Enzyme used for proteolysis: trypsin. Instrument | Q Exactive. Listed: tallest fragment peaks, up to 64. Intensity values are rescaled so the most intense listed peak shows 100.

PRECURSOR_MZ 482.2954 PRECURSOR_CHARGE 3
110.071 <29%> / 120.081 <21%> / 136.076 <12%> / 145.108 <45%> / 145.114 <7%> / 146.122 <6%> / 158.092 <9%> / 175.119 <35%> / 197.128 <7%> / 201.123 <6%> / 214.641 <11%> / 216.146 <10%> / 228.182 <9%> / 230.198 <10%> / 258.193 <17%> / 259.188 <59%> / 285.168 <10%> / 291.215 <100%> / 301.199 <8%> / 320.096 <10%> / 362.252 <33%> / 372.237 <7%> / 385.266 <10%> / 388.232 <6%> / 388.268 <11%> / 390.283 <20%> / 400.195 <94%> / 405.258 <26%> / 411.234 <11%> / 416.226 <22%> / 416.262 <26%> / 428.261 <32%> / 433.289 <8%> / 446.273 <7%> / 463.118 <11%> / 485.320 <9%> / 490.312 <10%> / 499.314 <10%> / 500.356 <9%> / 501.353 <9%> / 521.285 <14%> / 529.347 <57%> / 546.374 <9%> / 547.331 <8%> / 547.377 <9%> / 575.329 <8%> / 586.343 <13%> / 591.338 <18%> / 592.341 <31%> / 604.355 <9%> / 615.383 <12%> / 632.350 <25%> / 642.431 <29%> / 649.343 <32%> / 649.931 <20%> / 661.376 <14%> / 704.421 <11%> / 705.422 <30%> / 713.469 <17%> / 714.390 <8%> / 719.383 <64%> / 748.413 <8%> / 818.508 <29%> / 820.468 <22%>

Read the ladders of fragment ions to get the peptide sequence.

Given a precursor m/z of 482.2954 and a charge of 3+, the neutral mass equals 1443.864 Da.

y ions: C-terminus first, starting mass water plus a proton (19.018):
y1 291.215: +272.197 = K(+144.10)
y2 362.252: +71.037 = A
y3 433.289: +71.037 = A
y4 490.312: +57.023 = G
y5 547.331: +57.019 = G
y6 604.355: +57.024 = G
y7 661.376: +57.021 = G
Delta (MH+ - last y): 783.50 = an unassigned stretch

b-ion series, N-terminus onward, starting at 1.007 (a proton):
b ion 416.262: +415.255 = an unassigned stretch
b ion 529.347: +113.085 = L/I
b ion 642.431: +113.084 = L/I
b ion 713.469: +71.038 = A

Given the precursor mass, the b ion at 713.469 and the y ion at 661.376 break bonds that are 71.03 apart: A

Partial sequence: {415.255}LLAAGGGGAAK(+144.10). Any L could be I.

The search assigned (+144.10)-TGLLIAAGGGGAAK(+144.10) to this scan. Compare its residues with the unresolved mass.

- (+144.10)-TGL: calculated 415.255, observed 415.255
The whole peptide comes to 1443.865 Da, against 1443.864 measured.

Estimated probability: 99%
Peak identities: whole tag at 145.108, b2-H2O at 285.168, y1 at 291.215, y2 at 362.252, a3 at 388.268, b3 at 416.262, y3 at 433.289, y4 at 490.312, a4 at 501.353, b4 at 529.347, y5 at 547.331, y6 at 604.355, b5 at 642.431, y7 at 661.376, b6 at 713.469